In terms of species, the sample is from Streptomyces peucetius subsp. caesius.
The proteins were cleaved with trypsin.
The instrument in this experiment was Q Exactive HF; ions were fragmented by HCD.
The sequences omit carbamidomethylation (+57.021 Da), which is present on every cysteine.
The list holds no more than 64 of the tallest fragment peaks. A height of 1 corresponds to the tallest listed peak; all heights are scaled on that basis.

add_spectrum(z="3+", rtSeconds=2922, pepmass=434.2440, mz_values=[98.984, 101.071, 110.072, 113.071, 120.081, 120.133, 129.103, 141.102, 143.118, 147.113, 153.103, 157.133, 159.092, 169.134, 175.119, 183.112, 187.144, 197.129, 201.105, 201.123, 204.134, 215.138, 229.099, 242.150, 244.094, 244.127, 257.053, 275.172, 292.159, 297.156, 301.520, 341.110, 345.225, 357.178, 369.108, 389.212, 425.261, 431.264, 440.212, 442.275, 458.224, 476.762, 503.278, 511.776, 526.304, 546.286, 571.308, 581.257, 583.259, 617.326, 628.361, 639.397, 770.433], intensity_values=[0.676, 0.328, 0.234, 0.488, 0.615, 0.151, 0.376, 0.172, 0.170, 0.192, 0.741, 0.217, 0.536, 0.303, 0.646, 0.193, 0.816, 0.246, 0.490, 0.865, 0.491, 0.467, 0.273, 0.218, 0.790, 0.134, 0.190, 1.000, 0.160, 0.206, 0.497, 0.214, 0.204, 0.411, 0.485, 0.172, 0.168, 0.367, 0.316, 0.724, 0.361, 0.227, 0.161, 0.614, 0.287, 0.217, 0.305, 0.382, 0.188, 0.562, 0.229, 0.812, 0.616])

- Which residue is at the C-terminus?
  K = lysine.

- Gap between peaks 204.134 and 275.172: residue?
  A residue mass of 71.037, that of alanine (A), matches the observed gap of 71.038.

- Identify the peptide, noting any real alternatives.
    TIDQLLADGVAGK (99%)

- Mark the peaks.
  y1 (147.113), y2 (204.134), y3 (275.172), y5 (431.264), y6 (546.286), y7 (617.326), b2 (215.138), b4 (458.224), b5 (571.308), y1-H2O (129.103), b2-H2O (197.129), b4-H2O (440.212), a2 (187.144), int ADG (244.094), int IDQ (357.178), Imm-Q (101.071)

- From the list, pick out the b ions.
  b2, b4 and b5.

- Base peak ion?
  The peak at m/z 275.172 belongs to y3, i.e. the last 3 residues (AGK), charge 1+.

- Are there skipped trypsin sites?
  It has none.

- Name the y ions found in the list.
  y1, y2, y3, y5, y6 and y7.